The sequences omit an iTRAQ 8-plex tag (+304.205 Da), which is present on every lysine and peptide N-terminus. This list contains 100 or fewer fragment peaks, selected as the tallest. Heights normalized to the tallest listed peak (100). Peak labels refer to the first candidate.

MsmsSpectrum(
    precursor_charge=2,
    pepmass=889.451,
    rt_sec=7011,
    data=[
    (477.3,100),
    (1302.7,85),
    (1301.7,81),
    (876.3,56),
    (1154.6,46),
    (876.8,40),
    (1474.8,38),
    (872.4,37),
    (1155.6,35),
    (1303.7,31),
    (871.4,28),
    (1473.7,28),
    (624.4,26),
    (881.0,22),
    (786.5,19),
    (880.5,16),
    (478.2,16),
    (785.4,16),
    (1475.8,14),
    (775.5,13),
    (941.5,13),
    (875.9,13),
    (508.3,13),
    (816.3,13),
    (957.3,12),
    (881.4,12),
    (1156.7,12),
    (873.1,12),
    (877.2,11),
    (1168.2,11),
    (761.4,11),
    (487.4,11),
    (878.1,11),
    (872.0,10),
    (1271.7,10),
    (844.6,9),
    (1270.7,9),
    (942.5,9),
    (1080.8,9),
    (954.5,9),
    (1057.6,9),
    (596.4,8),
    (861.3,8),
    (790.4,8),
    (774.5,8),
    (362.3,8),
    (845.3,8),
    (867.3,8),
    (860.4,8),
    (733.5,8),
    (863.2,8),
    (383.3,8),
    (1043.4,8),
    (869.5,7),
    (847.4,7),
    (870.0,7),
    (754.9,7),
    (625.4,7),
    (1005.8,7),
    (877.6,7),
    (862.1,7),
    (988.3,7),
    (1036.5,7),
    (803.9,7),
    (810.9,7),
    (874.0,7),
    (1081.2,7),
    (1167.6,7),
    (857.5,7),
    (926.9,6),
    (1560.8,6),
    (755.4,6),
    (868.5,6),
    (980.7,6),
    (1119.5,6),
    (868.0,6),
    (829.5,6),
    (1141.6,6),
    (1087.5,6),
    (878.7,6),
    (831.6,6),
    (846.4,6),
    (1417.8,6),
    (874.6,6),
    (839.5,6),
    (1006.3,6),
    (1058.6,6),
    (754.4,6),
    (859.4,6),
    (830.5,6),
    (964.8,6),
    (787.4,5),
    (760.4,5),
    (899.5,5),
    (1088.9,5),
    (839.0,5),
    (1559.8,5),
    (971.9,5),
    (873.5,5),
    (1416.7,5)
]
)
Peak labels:
* 508.3 = y4
* 899.5 = y7 +YVE
* 1057.6 = y9 +GT
* 1154.6 = y10 +P
* 1301.7 = y11 +F
* 1416.7 = y12 +D
* 362.3 = b1 +G
* 477.3 = b2 +D
* 624.4 = b3 +F
* 1141.6 = b8
* 1270.7 = b9 +E
* 760.4 = b5-H2O
* 761.4 = b5-NH3
* 596.4 = a3
* 880.5 = prec-H2O^2+
* 478.2 = b2 M+1
* 625.4 = b3 M+1
* 1058.6 = y9 M+1
* 1155.6 = y10 M+1
* 1417.8 = y12 M+1
ID: GDFPGTYVEYIGR - confident, 98%
Modified residues: only the fixed ones; Molecular formula: C75[13C]7H120N19[15N]O24; Protein's organism: Mus musculus; Precursor neutral mass: 1776.887 Da

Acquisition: Derived from Mus musculus. The study asks which proteins bind neuronal PI3K in response to astrocyte-secreted signals. Light formalin crosslinking, p85 PI3K immunoprecipitation, urea denaturation, TCEP/4-vinylpyridine, trypsin digest, iTRAQ 8plex, pooled; C18 pH 2 cleanup plus high-pH RP fractions; 260-min nano-LC C18, Orbitrap Fusion SPS-MS3 reporter quantification. Sample conditions: strain: Ht22; material: cells; extract: PI3K p85 immunoprecipitate; mixed channels: astrocyte conditioned media x3, cell-free media x3, blocking-peptide negative control. The peptides come from proteins digested with trypsin. How were the spectra acquired? On Orbitrap Fusion, using CID. Fragment tolerance: 0.5 m/z.